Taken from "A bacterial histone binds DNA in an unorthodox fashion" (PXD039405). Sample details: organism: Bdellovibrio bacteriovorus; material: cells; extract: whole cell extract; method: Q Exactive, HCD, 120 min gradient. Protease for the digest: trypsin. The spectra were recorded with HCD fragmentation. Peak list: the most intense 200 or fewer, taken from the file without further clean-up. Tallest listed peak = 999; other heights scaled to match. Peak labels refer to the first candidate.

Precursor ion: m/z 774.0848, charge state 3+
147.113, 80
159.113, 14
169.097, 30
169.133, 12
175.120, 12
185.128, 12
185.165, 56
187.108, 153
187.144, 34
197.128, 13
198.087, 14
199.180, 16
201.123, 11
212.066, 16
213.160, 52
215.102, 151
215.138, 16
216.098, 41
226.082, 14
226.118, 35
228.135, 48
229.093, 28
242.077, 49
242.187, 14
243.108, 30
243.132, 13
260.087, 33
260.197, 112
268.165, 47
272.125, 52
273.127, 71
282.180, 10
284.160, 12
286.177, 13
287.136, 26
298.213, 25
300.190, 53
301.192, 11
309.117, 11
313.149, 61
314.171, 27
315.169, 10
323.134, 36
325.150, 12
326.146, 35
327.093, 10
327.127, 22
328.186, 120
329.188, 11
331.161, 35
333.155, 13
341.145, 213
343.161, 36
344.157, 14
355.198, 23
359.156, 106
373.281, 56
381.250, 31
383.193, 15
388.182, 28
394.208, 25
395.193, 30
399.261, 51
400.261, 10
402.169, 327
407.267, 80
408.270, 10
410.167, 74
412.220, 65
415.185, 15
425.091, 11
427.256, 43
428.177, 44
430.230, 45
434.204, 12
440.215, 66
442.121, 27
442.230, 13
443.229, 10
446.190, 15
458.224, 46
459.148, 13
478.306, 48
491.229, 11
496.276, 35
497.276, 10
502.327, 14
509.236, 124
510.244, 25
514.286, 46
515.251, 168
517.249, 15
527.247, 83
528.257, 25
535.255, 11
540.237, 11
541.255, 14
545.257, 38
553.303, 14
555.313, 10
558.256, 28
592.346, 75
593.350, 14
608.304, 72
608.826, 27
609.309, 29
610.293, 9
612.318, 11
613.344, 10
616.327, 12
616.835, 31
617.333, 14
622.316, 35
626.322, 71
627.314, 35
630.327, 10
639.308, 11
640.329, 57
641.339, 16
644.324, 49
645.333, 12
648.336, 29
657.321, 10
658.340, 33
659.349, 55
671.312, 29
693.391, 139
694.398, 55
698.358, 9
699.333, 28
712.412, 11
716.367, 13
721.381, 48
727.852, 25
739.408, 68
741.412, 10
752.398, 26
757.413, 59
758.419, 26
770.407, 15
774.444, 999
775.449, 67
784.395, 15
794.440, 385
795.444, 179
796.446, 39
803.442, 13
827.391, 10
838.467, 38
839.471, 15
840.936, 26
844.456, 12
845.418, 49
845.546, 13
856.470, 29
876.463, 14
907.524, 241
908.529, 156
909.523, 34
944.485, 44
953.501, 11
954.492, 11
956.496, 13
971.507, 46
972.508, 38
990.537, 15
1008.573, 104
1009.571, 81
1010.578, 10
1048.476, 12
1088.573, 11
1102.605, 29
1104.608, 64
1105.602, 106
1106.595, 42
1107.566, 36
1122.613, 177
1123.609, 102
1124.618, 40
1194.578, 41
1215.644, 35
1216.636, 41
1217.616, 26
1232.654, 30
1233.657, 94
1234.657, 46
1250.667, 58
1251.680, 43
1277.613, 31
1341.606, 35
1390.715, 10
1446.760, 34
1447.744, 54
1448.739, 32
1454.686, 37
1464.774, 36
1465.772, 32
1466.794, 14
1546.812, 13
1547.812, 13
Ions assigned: y7 = 794.44; y8 = 907.52; b4-18 = 341.15; y7 M+1 = 795.44; y10 = 1122.61; y8 M+1 = 908.53; a2 = 187.11; b2 = 215.10; y6 = 693.39; int. LVD = 328.19; y2 = 260.20; b4 = 359.16; y10-17 = 1105.60; y9 = 1008.57; y10 M+1 = 1123.61; y11-17 = 1233.66; b6-18 = 527.25; y9 M+1 = 1009.57; y3 = 407.27; y1 = 147.11; y5 = 592.35; b7-18 = 626.32; b8-18 = 739.41; b5-18 = 440.22; y10-18 = 1104.61; b8 = 757.41; y11 = 1250.67; int. VL-28 = 185.17; y6 M+1 = 694.40; y13-17 = 1447.74; int. SVL = 300.19; b3 = 272.13; int. VL = 213.16; int. VSVL = 399.26; int. DGS-18 = 242.08; b7 = 644.32; y4 = 478.31; int. VQ = 228.14; int. VSV-18 = 268.17; b10 = 971.51; y11-17 M+1 = 1234.66; b5 = 458.22; a5 = 430.23; int. VLVD = 427.26; y11 M+1 = 1251.68; y10-17 M+1 = 1106.60; int. NT = 216.10; y10 M+2 = 1124.62; y7 M+2 = 796.45; b6 = 545.26; b9-18 = 838.47; b10 M+1 = 972.51; int. DVQ = 343.16; y13 = 1464.77; int. QNT-18 = 326.15; a4 = 331.16; y9-17^2 = 496.28; int. TL-28 = 187.14; y13-18 = 1446.76; int. DGS = 260.09; y13-17 M+1 = 1448.74; y13 M+1 = 1465.77; y11-18^2 = 616.84; int. QN = 243.11; y11-18 = 1232.65; b9 = 856.47; int. TTNA = 388.18; int. VDV = 314.17; int. TNA = 287.14; b8 M+1 = 758.42; int. TL = 215.14; b9-18 M+1 = 839.47; y10-17^2 = 553.30; y5 M+1 = 593.35; y11-18^2 M+1 = 617.33; int. NT-18 = 198.09; y2-18 = 242.19; int. QNT = 344.16; int. TL-18 = 197.13; int. VSV = 286.18; int. NAF = 333.16; y14-17 = 1546.81; int. VDVQ = 442.23; y14-17 M+1 = 1547.81; a7 = 616.33; int. TNAF = 434.20; int. LVD M+1 = 329.19; b10-18 = 953.50; int. SVL M+1 = 301.19; int. SVL-18 = 282.18; y9 M+2 = 1010.58; y3 M+1 = 408.27; int. VSVL M+1 = 400.26; int. VQNT = 443.23
Likeliest peptide: VDGSVSVLVDVQNTLTTNAFLK
Assignment confidence: secure, 99%
Modified residues: none
Precursor error: +0.2 ppm
Intensity explained: 56%
Precursor neutral mass: 2319.233 Da
Apparently also in the isolation window: NNDDIAIIIM(ox)SYVADHDIFK, 3+, precursor 775.05. Ions: b2 = 229.09; b4 = 459.15; y5 = 659.35; y7 = 845.42; y8 = 944.49; y10 = 1194.58